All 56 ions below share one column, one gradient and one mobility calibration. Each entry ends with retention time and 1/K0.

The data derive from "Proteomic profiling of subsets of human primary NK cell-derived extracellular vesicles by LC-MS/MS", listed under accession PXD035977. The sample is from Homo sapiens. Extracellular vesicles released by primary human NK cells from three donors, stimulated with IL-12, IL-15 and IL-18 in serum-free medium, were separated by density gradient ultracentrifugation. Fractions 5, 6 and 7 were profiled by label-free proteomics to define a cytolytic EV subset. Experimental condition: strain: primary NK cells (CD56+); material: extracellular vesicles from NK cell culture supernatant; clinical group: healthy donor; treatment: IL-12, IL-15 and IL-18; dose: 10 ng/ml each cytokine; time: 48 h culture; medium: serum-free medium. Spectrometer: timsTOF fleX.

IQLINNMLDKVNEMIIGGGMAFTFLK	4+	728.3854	64.3	0.995
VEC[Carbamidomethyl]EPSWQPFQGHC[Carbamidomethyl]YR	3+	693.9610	22.6	0.876
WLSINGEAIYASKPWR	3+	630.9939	35.0	0.952
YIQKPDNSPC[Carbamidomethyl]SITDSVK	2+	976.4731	16.3	1.163
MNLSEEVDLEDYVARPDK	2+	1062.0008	34.5	1.227
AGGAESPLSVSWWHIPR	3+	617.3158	39.7	0.868
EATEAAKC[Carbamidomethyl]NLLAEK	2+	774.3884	11.7	1.060
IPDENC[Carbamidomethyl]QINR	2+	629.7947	10.8	0.918
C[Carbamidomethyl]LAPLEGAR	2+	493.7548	15.2	0.854
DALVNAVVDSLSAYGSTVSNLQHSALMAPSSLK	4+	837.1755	61.2	1.073
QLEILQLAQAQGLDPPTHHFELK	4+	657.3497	41.7	0.917
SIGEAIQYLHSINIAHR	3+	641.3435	32.9	0.896
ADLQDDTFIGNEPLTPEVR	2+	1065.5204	37.2	1.200
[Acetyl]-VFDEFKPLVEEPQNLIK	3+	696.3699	54.6	0.991
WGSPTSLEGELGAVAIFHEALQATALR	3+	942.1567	58.3	1.173
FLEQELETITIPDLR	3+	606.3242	51.3	0.917
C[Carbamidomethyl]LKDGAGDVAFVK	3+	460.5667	16.8	0.856
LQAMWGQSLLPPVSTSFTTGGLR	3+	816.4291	53.8	1.090
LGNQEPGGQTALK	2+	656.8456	10.7	0.953
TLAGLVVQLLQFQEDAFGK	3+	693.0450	64.8	0.933
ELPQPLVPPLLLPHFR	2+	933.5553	51.5	1.168
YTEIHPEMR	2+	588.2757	11.0	0.920
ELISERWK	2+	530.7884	62.0	0.855
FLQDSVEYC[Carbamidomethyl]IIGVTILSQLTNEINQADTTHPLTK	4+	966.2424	63.9	1.152
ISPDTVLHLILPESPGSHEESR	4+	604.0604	43.8	0.879
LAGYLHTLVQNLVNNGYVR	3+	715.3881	46.4	0.968
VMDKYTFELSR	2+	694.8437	21.4	1.006
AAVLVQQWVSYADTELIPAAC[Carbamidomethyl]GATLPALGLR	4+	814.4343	61.6	1.088
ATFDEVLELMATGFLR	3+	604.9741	64.9	0.894
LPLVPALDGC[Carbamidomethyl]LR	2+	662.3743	39.9	0.982
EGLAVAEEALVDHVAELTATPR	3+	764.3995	50.0	1.033
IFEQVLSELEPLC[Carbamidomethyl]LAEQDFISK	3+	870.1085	62.6	1.085
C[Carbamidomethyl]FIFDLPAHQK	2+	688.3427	28.3	1.014
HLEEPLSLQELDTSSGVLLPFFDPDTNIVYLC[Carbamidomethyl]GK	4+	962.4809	60.6	1.168
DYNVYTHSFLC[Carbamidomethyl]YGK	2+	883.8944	29.9	1.135
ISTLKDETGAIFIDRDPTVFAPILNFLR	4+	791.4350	58.6	1.069
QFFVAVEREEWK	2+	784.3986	27.6	1.079
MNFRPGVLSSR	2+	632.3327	17.5	0.977
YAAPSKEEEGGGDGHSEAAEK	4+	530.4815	7.6	0.857
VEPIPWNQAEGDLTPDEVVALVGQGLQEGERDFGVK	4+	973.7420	61.8	1.166
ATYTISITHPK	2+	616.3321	14.3	0.946
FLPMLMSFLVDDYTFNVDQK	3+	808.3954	64.4	1.014
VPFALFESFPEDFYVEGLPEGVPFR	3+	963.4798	63.2	1.140
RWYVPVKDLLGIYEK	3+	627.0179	38.2	0.926
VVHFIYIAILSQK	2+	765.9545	39.6	1.096
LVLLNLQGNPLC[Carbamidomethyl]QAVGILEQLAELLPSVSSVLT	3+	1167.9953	66.6	1.205
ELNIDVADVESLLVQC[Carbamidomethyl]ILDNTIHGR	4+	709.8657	64.7	0.948
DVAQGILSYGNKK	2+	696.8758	20.1	1.031
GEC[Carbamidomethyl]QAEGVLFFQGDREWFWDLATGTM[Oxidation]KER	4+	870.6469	52.1	1.064
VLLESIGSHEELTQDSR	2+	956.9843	24.0	1.217
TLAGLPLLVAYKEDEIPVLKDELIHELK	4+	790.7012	53.6	1.034
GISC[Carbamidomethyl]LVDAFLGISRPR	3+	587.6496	51.3	0.903
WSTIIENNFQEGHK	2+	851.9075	23.1	1.126
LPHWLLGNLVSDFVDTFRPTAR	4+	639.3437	59.0	0.892
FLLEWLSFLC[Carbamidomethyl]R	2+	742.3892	62.6	1.042
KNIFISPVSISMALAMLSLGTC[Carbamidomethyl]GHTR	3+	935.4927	57.9	1.181